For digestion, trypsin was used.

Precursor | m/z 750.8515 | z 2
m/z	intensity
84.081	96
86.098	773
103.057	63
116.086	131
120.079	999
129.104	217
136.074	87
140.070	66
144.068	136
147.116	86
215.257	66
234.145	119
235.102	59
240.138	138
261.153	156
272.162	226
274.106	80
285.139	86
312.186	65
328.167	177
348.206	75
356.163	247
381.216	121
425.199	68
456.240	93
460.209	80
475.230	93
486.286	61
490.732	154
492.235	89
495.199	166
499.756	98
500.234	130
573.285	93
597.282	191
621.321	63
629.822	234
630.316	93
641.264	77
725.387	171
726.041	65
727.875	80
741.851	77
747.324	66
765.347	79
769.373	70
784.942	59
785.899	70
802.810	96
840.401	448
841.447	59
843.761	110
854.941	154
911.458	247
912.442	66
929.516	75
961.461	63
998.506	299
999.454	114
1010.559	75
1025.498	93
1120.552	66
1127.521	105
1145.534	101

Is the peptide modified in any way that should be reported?
Yes, list cyclisation to pyroglutamate on the N-terminus.

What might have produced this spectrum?
(pyro)-QMLFSADKSEFSK (99%)

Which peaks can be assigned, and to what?
84.081 = imm K-NH3; 86.098 = imm L/I; 120.079 = imm F; 129.104 = y1-H2O; 147.116 = y1; 234.145 = y2; 274.106 = int(SAD); 328.167 = a3; 356.163 = b3; 381.216 = y3; 456.240 = y8^2; 460.209 = int(DKSE); 490.732 = y9-H2O^2; 492.235 = y4-H2O; 499.756 = y9^2; 573.285 = y10^2; 597.282 = y5; 621.321 = y11-NH3^2; 629.822 = y11^2; 630.316 = y11^2+i; 725.387 = y6; 741.851 = p-H2O^2; 840.401 = y7; 911.458 = y8; 998.506 = y9; 1127.521 = y10-H2O; 1145.534 = y10